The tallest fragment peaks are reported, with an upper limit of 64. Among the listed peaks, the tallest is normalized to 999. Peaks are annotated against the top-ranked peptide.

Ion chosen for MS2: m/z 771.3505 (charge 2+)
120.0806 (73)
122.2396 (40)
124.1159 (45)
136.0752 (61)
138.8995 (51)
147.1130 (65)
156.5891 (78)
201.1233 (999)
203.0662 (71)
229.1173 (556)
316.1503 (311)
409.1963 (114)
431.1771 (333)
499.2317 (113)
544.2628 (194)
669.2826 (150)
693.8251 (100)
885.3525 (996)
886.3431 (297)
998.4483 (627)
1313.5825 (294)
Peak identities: 147.1130: y1, 409.1963: y3, 669.2826: y5, 885.3525: y7, 998.4483: y8, 1313.5825: y11, 229.1173: b2, 316.1503: b3, 431.1771: b4, 544.2628: b5, 201.1233: a2, 203.0662: SD internal
Suggested sequence: DLSDLISEMEMMK
Match probability: 99%
Modified residues: none | Molecular formula: C63H108N14O24S3 | Theoretical neutral mass: 1540.6823 Da | Precursor error: +2.7 ppm | Matched intensity: 85% | Bonds covered: 8 of 12 | Source protein: Fibroblast growth factor receptor 1 (Fgfr1, P16092) | Taxon: Mus musculus | Precursor neutral mass: 1540.686 Da

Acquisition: The sample was prepared from Mus musculus. The sample: strain: LLCsr; tumor type: lung cancer; extract: membrane-enriched fraction. The protein sample was treated with trypsin for digestion. MS/MS on Q Exactive, fragmentation by HCD.